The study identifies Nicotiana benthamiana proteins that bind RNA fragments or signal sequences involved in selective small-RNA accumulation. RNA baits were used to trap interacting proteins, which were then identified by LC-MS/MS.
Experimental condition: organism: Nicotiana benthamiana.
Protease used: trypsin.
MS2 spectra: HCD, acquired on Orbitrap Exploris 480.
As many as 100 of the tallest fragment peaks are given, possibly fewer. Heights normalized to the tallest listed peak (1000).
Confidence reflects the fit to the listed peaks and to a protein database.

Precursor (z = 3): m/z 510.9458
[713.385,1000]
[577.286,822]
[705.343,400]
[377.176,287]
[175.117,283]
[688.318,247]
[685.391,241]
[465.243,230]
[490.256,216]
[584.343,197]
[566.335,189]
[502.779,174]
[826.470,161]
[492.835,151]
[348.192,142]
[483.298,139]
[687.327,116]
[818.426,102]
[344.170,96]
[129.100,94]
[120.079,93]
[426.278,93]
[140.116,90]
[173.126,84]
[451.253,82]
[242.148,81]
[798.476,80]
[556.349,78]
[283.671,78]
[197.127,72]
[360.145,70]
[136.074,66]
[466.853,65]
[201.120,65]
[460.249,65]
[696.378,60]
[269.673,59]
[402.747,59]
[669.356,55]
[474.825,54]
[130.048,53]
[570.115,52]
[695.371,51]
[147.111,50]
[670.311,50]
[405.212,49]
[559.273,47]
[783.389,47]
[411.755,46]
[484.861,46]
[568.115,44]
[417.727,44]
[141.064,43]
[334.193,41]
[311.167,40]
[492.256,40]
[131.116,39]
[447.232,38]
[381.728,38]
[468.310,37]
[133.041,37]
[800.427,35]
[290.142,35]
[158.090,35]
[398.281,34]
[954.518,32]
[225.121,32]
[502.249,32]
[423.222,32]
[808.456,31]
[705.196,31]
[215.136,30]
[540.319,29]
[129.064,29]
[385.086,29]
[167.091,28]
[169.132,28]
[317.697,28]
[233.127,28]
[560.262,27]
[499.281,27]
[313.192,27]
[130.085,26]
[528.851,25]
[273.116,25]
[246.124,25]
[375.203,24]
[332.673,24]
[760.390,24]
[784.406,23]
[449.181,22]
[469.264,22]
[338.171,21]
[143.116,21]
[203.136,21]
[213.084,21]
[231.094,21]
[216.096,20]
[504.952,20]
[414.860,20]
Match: RVGLGTELQSLSDR
Certainty: 0.99
Mods: none; Molecular formula: C63H111N21O23; Monoisotopic mass: 1529.8162 Da; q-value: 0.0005; Measured neutral mass: 1529.816 Da
Fragment annotation:
b2-NH3^2+ 120.079
y1-NH3 158.090
internal-SL-CO 173.126
y1 175.117
internal-SL 201.120
internal-TE-H2O 213.084
internal-QS 216.096
internal-TE 231.094
internal-LQ 242.148
y2-NH3 273.116
b6-H2O^2+ 283.671
y2 290.142
b3 313.192
y6-H2O^2+ 344.170
b7-H2O^2+ 348.192
y3-NH3 360.145
y3 377.176
a4 398.281
b4 426.278
b5 483.298
y4 490.256
a6 556.349
y5-H2O 559.273
y5-NH3 560.262
b6-H2O 566.335
y5 577.286
b6 584.343
a7 685.391
y6-H2O 687.327
y6-NH3 688.318
b7-H2O 695.371
y6 705.343
b7 713.385
a8 798.476
b8-H2O 808.456
y7 818.426
b8 826.470
b9 954.518